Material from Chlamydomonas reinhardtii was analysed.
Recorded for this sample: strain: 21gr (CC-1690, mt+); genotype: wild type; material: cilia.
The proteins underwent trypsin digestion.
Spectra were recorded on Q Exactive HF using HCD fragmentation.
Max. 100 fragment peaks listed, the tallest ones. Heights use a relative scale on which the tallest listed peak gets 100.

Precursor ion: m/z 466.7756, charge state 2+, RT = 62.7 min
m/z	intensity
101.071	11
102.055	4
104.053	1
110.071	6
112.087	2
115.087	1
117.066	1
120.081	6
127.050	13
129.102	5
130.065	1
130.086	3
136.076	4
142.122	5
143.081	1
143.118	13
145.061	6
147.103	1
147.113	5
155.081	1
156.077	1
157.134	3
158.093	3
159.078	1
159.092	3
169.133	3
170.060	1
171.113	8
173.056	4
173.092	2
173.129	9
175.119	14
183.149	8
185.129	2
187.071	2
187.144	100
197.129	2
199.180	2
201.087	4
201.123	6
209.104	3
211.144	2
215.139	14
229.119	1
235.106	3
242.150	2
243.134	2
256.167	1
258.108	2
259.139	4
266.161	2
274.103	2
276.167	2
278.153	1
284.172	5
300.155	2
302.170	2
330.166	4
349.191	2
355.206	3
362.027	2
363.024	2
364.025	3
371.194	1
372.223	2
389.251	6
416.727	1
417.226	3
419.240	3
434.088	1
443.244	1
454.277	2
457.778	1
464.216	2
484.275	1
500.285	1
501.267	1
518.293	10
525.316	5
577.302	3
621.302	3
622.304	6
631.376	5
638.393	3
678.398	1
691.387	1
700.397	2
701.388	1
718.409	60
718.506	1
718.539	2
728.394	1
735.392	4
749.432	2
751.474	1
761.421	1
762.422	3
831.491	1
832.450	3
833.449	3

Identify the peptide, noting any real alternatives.
TISIELTR 99%

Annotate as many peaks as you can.
- immonium E, 102.055
- immonium R-NH3, 112.087
- y1-NH3, 158.093
- int. IS-CO, 173.129
- y1, 175.119
- a2, 187.144
- b2-H2O, 197.129
- int. IS, 201.123
- b2, 215.139
- int. IE, 243.134
- y2-NH3, 259.139
- y2, 276.167
- b3, 302.170
- int. SIE, 330.166
- y3-NH3, 372.223
- y3, 389.251
- y4-H2O, 500.285
- y4-NH3, 501.267
- y4, 518.293
- y5, 631.376
- y6-H2O, 700.397
- y6-NH3, 701.388
- y6, 718.409
- y7, 831.491